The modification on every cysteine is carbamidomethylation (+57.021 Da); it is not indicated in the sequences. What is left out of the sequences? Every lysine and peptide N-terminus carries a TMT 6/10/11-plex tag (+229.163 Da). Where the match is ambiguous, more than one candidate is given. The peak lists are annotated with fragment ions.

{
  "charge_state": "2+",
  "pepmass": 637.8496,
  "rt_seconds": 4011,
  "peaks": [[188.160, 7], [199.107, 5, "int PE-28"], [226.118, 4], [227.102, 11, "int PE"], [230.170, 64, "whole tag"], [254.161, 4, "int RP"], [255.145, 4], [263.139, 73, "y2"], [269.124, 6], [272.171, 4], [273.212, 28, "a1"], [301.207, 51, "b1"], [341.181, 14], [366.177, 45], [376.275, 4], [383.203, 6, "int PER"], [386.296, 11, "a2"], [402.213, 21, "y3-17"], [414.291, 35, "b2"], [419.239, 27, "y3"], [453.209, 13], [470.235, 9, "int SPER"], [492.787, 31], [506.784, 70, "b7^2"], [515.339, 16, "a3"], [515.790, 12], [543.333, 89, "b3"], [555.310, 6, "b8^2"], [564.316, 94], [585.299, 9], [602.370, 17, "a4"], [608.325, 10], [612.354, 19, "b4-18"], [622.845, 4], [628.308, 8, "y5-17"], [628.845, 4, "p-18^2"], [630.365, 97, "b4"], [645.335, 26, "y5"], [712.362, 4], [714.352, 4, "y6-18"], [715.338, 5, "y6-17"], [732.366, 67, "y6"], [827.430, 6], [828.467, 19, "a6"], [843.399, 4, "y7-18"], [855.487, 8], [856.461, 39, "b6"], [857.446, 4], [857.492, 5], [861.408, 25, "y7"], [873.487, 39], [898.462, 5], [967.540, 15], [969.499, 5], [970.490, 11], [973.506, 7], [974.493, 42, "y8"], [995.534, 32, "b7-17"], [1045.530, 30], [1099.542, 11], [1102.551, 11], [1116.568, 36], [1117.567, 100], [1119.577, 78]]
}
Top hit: ALESPERPF
Assignment confidence: very high
Molecular formula: C55[13C]4H92N13[15N]O17
Monoisotopic mass: 1273.6869 Da
Protein match: Phosphoglycerate kinase 1 (Pgk1, P09411)
Protein positions: 200-208
Organism: Mus musculus
Termini: one end was not made by the enzyme
Stretches of unproven order: P5-E6

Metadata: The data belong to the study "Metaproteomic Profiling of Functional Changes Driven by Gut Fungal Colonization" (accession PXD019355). Organism(s): Mus musculus. Digestion protease: trypsin. Recorded with HCD fragmentation (instrument: Orbitrap Fusion Lumos).